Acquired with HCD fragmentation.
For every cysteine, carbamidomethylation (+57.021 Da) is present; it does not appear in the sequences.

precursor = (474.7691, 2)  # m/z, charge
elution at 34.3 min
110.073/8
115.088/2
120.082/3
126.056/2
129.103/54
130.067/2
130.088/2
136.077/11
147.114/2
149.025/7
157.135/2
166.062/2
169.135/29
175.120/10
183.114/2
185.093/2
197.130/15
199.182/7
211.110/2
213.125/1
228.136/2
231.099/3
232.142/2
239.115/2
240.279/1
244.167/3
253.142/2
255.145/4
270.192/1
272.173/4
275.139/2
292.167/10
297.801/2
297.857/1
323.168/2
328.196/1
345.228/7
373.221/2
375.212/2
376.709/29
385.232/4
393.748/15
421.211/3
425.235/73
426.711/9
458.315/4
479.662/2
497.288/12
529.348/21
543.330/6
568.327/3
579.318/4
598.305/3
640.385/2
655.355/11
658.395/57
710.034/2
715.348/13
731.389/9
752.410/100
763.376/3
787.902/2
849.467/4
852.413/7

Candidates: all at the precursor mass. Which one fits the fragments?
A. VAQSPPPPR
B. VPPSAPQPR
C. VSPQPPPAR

Answer: B (VPPSAPQPR).

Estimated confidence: 99%
Marked peaks:
y7 752.41
y8++ 425.24
y7++ 376.71
a2 169.14
b2 197.13
y4 497.29
y6 655.36
y1 175.12
y2 272.17
y2-NH3 255.15
y8 849.47
y5 568.33
int. PS 185.09